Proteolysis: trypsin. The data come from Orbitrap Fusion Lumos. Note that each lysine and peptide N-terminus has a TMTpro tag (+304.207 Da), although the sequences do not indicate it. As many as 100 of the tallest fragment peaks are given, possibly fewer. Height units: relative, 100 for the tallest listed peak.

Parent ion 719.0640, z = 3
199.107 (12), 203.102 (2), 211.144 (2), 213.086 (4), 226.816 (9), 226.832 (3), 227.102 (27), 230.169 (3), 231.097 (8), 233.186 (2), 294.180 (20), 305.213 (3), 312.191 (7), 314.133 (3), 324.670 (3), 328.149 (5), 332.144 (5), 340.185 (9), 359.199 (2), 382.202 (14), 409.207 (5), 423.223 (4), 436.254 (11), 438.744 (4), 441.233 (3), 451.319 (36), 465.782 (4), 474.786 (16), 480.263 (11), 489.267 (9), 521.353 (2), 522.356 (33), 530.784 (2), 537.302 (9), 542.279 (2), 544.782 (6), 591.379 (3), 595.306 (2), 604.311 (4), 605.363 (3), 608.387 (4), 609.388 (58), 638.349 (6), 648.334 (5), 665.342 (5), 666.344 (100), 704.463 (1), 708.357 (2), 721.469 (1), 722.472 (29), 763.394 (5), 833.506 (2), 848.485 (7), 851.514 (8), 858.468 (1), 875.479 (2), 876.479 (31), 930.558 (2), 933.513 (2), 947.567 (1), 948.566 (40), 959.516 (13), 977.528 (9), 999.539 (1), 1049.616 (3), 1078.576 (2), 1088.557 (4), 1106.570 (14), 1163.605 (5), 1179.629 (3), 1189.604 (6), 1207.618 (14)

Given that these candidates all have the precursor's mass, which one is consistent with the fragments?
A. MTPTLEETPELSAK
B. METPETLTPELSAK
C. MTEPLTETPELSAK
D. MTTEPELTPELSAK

C fits best.

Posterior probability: 0.99
What each peak is: b3 at 666.344 | y3 at 609.388 | y6 at 948.566 | y1 at 451.319 | y2 at 522.356 | b5 at 876.479 | y4 at 722.472 | internal-EP at 227.102 | internal-PLT-H2O at 294.180 | y6++ at 474.786 | b7 at 1106.570 | b8 at 1207.618 | b6-H2O at 959.516 | internal-TP at 199.107 | b1 at 436.254 | internal-EPL at 340.185 | b2 at 537.302 | b6 at 977.528 | y5 at 851.514 | internal-TE at 231.097 | internal-PLT at 312.191 | a5 at 848.485 | b8-H2O at 1189.604 | a3 at 638.349 | internal-TET at 332.144 | internal-TEP at 328.149 | b4 at 763.394 | b3-H2O at 648.334 | b7-H2O at 1088.557 | internal-TE-H2O at 213.086 | y6-H2O++ at 465.782 | internal-TEPL at 441.233 | internal-TET-H2O at 314.133 | intact tag at 305.213 | y3-H2O at 591.379 | a8 at 1179.629 | y7 at 1049.616 | internal-PL at 211.144 | y6-H2O at 930.558 | y5-H2O at 833.506 | internal-PLTET at 542.279 | internal-TE-CO at 203.102 | a7 at 1078.576 | b5-H2O at 858.468 | y4-H2O at 704.463